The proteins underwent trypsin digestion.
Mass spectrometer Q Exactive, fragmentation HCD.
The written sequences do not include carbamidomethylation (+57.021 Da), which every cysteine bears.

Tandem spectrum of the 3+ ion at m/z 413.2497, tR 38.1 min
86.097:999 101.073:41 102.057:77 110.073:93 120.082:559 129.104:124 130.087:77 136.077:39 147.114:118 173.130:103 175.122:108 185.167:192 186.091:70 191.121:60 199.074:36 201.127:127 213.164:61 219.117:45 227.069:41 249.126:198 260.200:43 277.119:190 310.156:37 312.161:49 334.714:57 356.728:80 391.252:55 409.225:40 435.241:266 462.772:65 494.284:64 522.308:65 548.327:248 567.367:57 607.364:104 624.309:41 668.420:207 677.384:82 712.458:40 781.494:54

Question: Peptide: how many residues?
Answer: Its length is 11 residues.

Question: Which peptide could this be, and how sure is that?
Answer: EDIVITAHVLK (99%)

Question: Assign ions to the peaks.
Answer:
immonium L/I	86.10
a1	102.06
immonium H	110.07
y1-H2O	129.10
y1-NH3	130.09
y1	147.11
b2-H2O	227.07
y2	260.20
int. TAH	310.16
y6²⁺	334.71
y7²⁺	391.25
int. TAHV	409.23
y5	567.37
y6	668.42
y7	781.49

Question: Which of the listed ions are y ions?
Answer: y1, y2, y5, y6 and y7.